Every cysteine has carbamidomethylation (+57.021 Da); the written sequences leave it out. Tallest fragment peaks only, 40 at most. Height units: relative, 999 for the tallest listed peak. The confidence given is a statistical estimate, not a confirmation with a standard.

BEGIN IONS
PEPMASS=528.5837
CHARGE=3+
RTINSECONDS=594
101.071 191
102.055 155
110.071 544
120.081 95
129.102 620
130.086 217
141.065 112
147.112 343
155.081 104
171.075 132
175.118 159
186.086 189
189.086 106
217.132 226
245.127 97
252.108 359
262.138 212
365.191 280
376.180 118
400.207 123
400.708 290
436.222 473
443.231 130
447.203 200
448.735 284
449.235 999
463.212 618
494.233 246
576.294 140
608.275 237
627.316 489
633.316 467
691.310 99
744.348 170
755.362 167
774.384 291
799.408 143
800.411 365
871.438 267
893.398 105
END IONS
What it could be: {"NHLENTNQGLSNDK": "confident"}
Mods: none | Theoretical neutral mass: 1582.7336 Da | Mass error: -2.7 ppm | Explained intensity: 47% | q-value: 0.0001 | Protein match: Major antigen-like (LOC116302485, A0A6P8ILG1) | Residues: 2462-2475 | Neutral mass: 1582.729 Da | Cleavage: one end was not made by the enzyme
Fragment ions: 129.102 is y1-H2O | 463.212 is y4 | 110.071 is imm(H) | 633.316 is y6 | 252.108 is b2 | 147.112 is y1 | 365.191 is b3 | 494.233 is b4 | 608.275 is b5 | 130.086 is y1-NH3 | 262.138 is y2 | 101.071 is imm(Q) | 744.348 is y7-NH3 | 102.055 is imm(E) | 576.294 is y5 | 376.180 is y3 | 691.310 is b6-H2O

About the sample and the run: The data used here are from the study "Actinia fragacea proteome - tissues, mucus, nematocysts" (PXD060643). The sample was obtained from Actinia fragacea. Recorded for this sample: extract: SDT buffer protein extract, trypsin digest. Protease used: trypsin. MS instrument: Q Exactive HF | fragmentation: HCD.